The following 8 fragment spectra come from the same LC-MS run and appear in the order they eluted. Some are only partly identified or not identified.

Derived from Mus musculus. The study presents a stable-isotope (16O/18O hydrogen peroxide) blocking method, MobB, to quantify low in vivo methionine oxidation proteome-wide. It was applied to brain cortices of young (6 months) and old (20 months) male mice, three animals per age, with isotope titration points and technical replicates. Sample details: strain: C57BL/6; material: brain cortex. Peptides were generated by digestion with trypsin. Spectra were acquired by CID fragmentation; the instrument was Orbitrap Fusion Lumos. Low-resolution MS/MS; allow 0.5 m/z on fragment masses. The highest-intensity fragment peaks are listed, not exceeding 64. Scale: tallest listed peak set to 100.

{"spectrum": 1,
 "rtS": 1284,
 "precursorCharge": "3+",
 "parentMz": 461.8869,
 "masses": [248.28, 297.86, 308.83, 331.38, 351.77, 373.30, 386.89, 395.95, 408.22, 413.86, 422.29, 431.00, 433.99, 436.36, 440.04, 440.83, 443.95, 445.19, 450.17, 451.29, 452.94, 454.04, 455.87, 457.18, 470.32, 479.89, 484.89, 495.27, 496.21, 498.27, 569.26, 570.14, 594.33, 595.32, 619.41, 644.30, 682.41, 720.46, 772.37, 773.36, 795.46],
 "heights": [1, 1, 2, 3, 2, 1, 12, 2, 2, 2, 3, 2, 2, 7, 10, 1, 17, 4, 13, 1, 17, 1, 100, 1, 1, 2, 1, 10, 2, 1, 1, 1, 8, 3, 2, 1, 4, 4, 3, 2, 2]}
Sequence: EFHM(+15.99)VQVSSSSK isolated at M+2 - long shot, 35%
What each peak is: 495.27 -> y(5) | 594.33 -> y(6) | 443.95 -> b(7)^2+ | 496.21 -> y(5) isotope | 595.32 -> y(6) isotope

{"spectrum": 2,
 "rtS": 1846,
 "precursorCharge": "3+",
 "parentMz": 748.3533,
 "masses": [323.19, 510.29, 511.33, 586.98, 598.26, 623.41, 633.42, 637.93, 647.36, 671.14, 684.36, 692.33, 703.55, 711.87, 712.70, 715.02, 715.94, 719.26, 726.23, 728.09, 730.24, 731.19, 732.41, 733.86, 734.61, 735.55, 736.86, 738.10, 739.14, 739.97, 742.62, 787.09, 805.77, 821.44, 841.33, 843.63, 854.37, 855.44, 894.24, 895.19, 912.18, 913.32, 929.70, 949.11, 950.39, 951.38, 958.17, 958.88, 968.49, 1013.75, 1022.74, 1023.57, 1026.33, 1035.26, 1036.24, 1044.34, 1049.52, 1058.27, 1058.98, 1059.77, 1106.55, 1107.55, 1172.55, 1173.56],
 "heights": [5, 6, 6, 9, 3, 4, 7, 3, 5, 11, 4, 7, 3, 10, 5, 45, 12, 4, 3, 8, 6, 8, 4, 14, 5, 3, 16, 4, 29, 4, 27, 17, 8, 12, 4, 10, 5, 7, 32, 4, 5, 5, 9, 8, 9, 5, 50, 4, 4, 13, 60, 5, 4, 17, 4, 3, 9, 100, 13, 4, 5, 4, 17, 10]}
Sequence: not identified

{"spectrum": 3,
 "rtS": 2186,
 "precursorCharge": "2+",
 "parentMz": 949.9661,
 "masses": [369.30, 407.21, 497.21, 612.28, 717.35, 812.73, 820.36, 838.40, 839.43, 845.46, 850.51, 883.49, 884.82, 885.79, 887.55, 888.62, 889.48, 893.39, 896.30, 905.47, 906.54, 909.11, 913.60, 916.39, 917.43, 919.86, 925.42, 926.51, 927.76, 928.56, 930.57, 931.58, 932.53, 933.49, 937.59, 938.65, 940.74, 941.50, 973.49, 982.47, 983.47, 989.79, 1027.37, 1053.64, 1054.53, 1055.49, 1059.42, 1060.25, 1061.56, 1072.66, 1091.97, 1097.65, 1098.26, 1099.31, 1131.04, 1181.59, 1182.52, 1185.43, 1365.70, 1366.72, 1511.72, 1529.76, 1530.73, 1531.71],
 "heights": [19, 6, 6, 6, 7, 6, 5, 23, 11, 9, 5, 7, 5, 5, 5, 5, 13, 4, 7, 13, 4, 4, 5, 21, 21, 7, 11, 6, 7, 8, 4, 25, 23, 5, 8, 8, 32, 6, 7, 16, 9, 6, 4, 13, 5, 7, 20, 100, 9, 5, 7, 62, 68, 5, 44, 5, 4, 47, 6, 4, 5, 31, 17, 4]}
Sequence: M(+15.99)AQALALQ(+0.98)AGSPEDGAPPR isolated at M+2 - toss-up, 40%; else M(+15.99)AQALALQAGSPEDGAPPR isolated at M+3 - long shot, 25%; else M(+15.99)AQ(+0.98)ALALQAGSPEDGAPPR isolated at M+2 - long shot, 20%
Deamidation and a 13C precursor both add about 1 Da.
Source protein: Liprin-alpha-3 (Ppfia3, P60469)
What each peak is (top candidate): 369.30 -> y(3) | 497.21 -> y(5) | 612.28 -> y(6) | 838.40 -> y(8) | 925.42 -> y(9) | 982.47 -> y(10) | 1053.64 -> y(11) | 1059.42 -> b(11) | 820.36 -> y(8)-H2O | 1511.72 -> b(16)-NH3 | 887.55 -> a(9) | 839.43 -> y(8) isotope | 926.51 -> y(9) isotope | 983.47 -> y(10) isotope | 1054.53 -> y(11) isotope

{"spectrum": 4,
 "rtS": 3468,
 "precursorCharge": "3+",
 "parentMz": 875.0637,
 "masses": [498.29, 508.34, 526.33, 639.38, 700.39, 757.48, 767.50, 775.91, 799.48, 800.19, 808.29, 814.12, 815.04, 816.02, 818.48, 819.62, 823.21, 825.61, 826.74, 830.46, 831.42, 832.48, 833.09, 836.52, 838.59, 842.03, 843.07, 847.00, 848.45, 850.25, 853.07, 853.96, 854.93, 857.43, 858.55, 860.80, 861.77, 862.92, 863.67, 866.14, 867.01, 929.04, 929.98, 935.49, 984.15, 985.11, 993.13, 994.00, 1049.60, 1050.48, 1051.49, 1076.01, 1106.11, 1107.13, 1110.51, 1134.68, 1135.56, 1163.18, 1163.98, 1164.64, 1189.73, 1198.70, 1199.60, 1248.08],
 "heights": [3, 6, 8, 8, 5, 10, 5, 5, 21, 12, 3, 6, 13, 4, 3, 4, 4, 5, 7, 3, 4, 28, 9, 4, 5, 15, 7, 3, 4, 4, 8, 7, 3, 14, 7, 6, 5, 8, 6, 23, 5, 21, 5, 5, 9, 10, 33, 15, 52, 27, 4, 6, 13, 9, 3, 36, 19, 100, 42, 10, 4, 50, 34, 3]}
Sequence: GAVAGGLIQDLDNCSVM(+15.99)AVDCEDRR - very likely, 90%
Calculated monoisotopic mass: 2622.1836 Da; Explained intensity: 52%; Cleavages seen: 9 of 24; Source protein: DCC-interacting protein 13-beta (Appl2, Q8K3G9)
What each peak is: 815.04 -> y(14)^2+ | 929.04 -> y(16)^2+ | 993.13 -> y(17)^2+ | 1049.60 -> y(18)^2+ | 1106.11 -> y(19)^2+ | 1134.68 -> y(20)^2+ | 1163.18 -> y(21)^2+ | 1198.70 -> y(22)^2+ | 799.48 -> y(22)^3+ | 1248.08 -> y(23)^2+ | 832.48 -> y(23)^3+ | 526.33 -> b(7) | 639.38 -> b(8) | 767.50 -> b(9) | 984.15 -> y(17)-H2O^2+ | 508.34 -> b(7)-H2O | 857.43 -> b(18)-H2O^2+ | 757.48 -> y(13)^2+ or b(16)^2+

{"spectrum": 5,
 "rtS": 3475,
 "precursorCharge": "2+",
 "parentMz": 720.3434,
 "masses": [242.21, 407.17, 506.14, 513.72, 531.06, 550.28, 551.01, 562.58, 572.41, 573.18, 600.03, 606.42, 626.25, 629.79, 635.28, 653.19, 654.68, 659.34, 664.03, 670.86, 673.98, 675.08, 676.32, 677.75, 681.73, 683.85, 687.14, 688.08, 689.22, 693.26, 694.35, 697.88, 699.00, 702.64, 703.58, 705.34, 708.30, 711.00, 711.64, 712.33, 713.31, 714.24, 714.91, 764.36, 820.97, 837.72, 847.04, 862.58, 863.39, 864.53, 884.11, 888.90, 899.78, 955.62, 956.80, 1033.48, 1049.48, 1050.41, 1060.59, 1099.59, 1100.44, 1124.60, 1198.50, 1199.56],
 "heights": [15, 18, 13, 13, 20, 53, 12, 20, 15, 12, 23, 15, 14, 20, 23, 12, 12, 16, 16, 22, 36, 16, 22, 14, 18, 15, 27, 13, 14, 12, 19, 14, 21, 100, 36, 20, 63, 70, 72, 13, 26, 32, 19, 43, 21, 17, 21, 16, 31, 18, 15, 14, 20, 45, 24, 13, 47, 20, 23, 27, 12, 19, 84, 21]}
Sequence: LQM(+15.99)WVEEVMEK isolated at M+2 - very likely, 85%
Calculated monoisotopic mass: 1436.6680 Da; Explained intensity: 14%; Cleavages seen: 7 of 10; Source protein: Prenylcysteine oxidase 1-like (Pcyox1l, Q8C7K6)
What each peak is: 407.17 -> y(3) | 506.14 -> y(4) | 635.28 -> y(5) | 764.36 -> y(6) | 863.39 -> y(7) | 1049.48 -> y(8) | 242.21 -> b(2) | 864.53 -> y(7) isotope | 1050.41 -> y(8) isotope

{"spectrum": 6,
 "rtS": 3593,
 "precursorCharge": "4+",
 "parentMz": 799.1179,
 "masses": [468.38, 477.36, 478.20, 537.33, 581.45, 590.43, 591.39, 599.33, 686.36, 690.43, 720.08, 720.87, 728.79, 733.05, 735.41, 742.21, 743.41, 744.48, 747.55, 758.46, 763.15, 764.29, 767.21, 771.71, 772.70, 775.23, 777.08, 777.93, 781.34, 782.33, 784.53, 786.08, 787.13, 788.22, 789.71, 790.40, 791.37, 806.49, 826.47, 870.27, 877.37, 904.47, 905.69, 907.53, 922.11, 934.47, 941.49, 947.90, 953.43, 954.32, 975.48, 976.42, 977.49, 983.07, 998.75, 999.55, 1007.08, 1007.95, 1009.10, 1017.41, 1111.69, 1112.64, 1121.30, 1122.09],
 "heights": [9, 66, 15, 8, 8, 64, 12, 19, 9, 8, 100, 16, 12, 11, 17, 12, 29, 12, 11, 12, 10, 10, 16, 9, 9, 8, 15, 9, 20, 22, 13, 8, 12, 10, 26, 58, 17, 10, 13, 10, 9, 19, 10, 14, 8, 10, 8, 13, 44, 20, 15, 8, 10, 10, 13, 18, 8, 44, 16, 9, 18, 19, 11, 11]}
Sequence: FVPSQDTEAGSDM(+15.99)GPGGSFEPEPLGSPLDVR isolated at M+2 - very likely, 85%
Calculated monoisotopic mass: 3190.4401 Da; Explained intensity: 38%; Cleavages seen: 8 of 30; Source protein: Kelch repeat and BTB domain-containing protein 11 (Kbtbd11, Q8BNW9)
What each peak is: 599.33 -> y(5) | 686.36 -> y(6) | 743.41 -> y(7) | 953.43 -> y(9) | 477.36 -> y(9)^2+ | 590.43 -> y(11)^2+ | 877.37 -> y(17)^2+ | 904.47 -> b(8) | 975.48 -> b(9) | 720.08 -> b(14)^2+ | 1007.08 -> b(20)^2+ | 744.48 -> y(7) isotope | 954.32 -> y(9) isotope | 976.42 -> b(9) isotope

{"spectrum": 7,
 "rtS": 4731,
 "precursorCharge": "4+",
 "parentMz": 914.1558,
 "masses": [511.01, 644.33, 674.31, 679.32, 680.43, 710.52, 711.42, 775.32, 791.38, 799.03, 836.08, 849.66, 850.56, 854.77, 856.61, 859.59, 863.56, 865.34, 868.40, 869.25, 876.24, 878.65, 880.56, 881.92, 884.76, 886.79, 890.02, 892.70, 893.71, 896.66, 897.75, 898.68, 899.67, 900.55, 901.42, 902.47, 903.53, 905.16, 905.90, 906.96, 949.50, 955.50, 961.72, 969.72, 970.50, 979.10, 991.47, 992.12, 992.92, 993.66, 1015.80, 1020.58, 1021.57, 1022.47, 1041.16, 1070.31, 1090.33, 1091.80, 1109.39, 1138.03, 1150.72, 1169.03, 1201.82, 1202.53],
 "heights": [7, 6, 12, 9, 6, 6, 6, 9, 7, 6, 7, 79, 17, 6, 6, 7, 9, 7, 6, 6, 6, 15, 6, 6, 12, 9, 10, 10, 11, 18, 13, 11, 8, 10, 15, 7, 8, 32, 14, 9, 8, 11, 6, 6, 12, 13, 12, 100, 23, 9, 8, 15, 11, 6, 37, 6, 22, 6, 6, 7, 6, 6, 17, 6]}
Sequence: GFSKEELETCM(+15.99)VNQSPGCPDYSILSFMGAFHGR - toss-up, 45%; else GFSKEELETCMVNQSP(+15.99)GCPDYSILSFMGAFHGR - long shot, 10%
The peaks do not settle the modification site.
What each peak is (top candidate): 644.33 -> y(6) | 775.32 -> y(7) | 849.66 -> y(15)^2+ | 878.65 -> y(24)^3+ | 791.38 -> b(7) | 979.10 -> b(18)^2+ | 991.47 -> y(9)-H2O | 890.02 -> b(16)-H2O^2+

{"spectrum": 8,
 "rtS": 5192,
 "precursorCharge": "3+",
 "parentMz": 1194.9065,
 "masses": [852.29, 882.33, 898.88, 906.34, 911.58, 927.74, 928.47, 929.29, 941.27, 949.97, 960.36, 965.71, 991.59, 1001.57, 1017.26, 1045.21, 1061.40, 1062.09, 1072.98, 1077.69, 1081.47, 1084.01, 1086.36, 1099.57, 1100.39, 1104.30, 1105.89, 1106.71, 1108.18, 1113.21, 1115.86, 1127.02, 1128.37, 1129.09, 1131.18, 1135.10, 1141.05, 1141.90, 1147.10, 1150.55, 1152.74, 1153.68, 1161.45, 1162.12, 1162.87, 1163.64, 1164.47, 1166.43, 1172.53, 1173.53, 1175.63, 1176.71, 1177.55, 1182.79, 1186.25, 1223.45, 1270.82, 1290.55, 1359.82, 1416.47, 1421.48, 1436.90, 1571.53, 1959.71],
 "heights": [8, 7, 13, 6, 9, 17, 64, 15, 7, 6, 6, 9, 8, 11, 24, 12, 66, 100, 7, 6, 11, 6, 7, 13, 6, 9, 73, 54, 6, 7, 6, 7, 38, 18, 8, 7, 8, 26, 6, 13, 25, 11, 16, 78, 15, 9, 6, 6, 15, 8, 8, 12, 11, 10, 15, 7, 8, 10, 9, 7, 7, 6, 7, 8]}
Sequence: unidentified